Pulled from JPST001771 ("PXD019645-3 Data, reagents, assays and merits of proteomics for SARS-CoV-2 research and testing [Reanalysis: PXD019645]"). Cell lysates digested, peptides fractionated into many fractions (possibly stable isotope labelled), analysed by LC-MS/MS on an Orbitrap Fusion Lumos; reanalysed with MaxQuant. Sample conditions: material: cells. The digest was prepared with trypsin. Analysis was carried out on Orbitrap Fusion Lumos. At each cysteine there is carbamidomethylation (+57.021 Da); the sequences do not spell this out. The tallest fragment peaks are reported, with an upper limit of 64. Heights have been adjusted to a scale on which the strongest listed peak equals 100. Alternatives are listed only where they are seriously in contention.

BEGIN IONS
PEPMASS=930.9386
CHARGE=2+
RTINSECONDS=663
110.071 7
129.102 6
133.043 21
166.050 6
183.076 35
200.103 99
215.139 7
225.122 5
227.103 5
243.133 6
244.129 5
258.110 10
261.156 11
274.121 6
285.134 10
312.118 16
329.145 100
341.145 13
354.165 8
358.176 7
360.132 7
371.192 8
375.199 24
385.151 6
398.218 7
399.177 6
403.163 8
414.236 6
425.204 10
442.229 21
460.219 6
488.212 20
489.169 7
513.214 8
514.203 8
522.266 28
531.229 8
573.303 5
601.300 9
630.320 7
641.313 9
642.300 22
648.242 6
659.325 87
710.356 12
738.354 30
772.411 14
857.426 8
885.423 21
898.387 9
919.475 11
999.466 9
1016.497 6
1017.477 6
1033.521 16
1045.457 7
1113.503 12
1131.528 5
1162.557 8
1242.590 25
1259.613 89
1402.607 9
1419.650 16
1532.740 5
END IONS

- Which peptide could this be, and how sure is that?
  {"AQELCPENFIHFNNK": 0.99}

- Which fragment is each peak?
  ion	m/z
y2	261.156
y3	375.199
y4	522.266
y5	659.325
y6	772.411
y7	919.475
y8	1033.521
y9	1162.557
y10	1259.613
y11	1419.650
y12	1532.740
b2	200.103
b3	329.145
b4	442.229
y1-H2O	129.102
y2-NH3	244.129
y3-NH3	358.176
y5-NH3	642.300
y8-NH3	1016.497
y10-NH3	1242.590
y11-NH3	1402.607
b2-NH3	183.076
b3-NH3	312.118
b4-NH3	425.204
a4	414.236
internal EL-CO	215.139
internal EL-H2O	225.122
internal PE	227.103
internal EL	243.133
internal QE	258.110
internal LC	274.121
internal HF	285.134
internal PEN	341.145
internal QEL	371.192
internal ELC-H2O	385.151
internal FIH	398.218
internal HFN	399.177
internal ELC	403.163
internal PENF	488.212
internal PENFI	601.300
internal PENFIH	738.354
immonium H	110.071
immonium C(cam)	133.043

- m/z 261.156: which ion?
  m/z 261.156 is y2: the last 2 residues (NK), charge 1+.